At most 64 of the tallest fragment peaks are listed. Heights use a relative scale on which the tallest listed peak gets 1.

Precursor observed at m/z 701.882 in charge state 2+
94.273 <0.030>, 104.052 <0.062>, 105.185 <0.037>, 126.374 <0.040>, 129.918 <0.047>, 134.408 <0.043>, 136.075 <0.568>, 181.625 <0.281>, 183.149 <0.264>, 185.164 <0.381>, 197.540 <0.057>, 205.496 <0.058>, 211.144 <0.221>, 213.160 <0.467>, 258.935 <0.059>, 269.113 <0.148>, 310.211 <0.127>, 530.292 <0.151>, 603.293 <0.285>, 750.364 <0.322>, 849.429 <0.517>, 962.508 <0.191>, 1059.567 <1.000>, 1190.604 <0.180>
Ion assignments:
603.293 → y5
750.364 → y6 +F
849.429 → y7 +V
962.508 → y8 +I
1059.567 → y9 +P
530.292 → y9++
1190.604 → y10 +M
213.160 → b2 +VI
185.164 → a2
183.149 → int PI-CO
211.144 → int PI
310.211 → int PIV
104.052 → Imm-M
Candidates, best first:
  VIMPIVFPAMER	99%
Modifications: none | Theoretical neutral mass: 1401.7512 Da | Bond coverage: 6 of 11 | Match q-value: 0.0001 | Precursor neutral mass: 1401.749 Da | Order not fixed by the main ion series: V1-I2, P8-R12

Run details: Sample from Arabidopsis thaliana. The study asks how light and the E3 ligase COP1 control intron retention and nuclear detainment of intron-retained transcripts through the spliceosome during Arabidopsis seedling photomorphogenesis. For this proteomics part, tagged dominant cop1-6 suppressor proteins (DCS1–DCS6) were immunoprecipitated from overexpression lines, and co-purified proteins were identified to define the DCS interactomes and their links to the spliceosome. Sample conditions: genotype: DCS2 overexpression (YFP tag); treatment: immunoprecipitation bait DCS2 (YFP tag). For digestion, trypsin was used. Instrument and fragmentation method: Orbitrap Fusion, HCD.